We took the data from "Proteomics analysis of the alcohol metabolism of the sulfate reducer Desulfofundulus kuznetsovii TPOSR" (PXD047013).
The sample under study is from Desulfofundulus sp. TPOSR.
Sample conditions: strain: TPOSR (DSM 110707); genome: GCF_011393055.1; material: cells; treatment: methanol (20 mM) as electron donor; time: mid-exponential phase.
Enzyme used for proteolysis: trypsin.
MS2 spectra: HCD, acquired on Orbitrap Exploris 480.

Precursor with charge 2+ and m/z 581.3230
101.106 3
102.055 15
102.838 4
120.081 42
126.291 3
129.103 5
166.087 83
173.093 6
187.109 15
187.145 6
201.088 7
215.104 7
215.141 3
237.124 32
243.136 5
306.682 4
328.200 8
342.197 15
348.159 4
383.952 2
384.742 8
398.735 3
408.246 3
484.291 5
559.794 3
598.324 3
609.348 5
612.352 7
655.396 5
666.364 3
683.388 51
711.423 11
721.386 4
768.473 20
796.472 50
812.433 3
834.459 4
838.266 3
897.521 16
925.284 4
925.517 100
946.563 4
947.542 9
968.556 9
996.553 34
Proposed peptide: DVIRQAIEAF
Match probability: 99%
Chemical formula: C52H84N14O16; Share of listed intensity explained: 87%; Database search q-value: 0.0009; Protein match: Carbon monoxide dehydrogenase (SAMN02745219_00981, A0A1M6DNC7)
Fragment assignments:
101.106 3 unknown
102.055 15 Imm-E
102.838 4 unknown
120.081 42 Imm-F
126.291 3 unknown
129.103 5 unknown
166.087 83 y1
173.093 6 EA-28 internal
187.109 15 a2
187.145 6 unknown
201.088 7 EA internal
215.104 7 b2
215.141 3 IE-28 internal
237.124 32 y2
243.136 5 IE internal
306.682 4 b5^2
328.200 8 unknown
342.197 15 b6^2
348.159 4 y3-18
383.952 2 unknown
384.742 8 unknown
398.735 3 unknown
408.246 3 unknown
484.291 5 b4
559.794 3 unknown
598.324 3 unknown
609.348 5 unknown
612.352 7 b5
655.396 5 a6
666.364 3 b6-17
683.388 51 b6
711.423 11 unknown
721.386 4 unknown
768.473 20 a7
796.472 50 b7
812.433 3 unknown
834.459 4 y7
838.266 3 unknown
897.521 16 a8
925.284 4 unknown
925.517 100 b8
946.563 4 unknown
947.542 9 y8
968.556 9 a9
996.553 34 b9